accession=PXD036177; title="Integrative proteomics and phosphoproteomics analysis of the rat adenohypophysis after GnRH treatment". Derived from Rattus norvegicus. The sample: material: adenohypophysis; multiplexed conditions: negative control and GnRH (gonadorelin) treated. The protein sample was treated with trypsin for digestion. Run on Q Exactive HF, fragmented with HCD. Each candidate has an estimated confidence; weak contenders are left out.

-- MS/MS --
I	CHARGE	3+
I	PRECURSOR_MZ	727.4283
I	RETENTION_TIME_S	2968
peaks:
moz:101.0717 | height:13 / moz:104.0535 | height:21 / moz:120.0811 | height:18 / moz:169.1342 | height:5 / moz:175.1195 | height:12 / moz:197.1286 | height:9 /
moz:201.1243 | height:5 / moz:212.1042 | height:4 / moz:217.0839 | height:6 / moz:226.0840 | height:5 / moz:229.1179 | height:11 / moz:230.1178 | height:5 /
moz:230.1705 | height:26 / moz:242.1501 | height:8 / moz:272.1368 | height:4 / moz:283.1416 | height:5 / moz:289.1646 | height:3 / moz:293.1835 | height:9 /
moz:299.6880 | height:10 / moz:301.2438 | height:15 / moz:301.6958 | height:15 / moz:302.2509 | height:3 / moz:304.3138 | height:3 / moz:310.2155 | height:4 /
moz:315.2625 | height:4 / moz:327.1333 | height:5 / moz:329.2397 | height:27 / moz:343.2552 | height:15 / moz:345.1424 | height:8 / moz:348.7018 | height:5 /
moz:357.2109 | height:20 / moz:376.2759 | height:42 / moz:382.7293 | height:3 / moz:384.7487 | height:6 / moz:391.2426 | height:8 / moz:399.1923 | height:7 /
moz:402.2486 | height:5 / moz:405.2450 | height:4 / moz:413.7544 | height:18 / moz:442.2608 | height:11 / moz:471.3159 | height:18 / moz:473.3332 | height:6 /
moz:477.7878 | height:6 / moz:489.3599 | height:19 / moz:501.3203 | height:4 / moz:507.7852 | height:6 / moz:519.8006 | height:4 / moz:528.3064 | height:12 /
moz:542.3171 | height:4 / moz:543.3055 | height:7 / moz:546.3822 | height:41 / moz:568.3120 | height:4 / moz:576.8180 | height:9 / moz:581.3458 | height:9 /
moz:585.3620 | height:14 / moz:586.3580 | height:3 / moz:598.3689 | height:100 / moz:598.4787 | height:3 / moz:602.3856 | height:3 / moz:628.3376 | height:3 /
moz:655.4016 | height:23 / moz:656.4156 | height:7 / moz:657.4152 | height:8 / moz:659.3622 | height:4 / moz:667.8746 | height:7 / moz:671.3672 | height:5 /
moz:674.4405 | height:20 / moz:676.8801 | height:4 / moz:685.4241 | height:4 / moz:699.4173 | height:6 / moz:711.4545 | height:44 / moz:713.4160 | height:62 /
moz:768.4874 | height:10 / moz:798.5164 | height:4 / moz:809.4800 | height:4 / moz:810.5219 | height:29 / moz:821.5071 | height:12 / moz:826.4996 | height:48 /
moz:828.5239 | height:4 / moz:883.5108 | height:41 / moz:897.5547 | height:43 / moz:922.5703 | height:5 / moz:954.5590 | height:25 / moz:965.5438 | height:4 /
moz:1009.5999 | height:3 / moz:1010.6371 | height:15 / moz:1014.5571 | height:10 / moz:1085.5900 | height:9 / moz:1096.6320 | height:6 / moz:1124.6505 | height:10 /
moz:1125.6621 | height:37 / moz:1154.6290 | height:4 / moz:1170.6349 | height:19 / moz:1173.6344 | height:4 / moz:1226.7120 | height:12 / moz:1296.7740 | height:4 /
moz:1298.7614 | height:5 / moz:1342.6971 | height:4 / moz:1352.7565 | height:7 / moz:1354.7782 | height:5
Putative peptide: (+229.16)-IQNQLQTDLSVIPVINR [0.99]
Intensity explained: 51%
Bonds covered: 16 of 16
Protein match: Aminopeptidase N (Anpep, P15684)
Position in protein: 641-657
Organism: Rattus norvegicus
Observed mass: 2179.263 Da
Identified fragments:
imm. Q 101.0717
int. PV-CO 169.1342
y1 175.1195
int. PV 197.1286
int. LS 201.1243
int. TD 217.0839
int. DL 229.1179
cleaved tag 230.1705
int. QL 242.1501
y2-NH3 272.1368
y2 289.1646
y5²⁺ 299.6880
int. VIP 310.2155
a1 315.2625
int. QTD-H2O 327.1333
b1 343.2552
int. QTD 345.1424
y3 402.2486
b2 471.3159
y4 501.3203
y5-NH3 581.3458
b3 585.3620
y5 598.3689
a4 685.4241
y6 711.4545
b4 713.4160
b5-NH3 809.4800
y7 810.5219
b5 826.4996
y8 897.5547
b6 954.5590
y9 1010.6371
y10 1125.6621
b8 1170.6349
y11 1226.7120
y12 1354.7782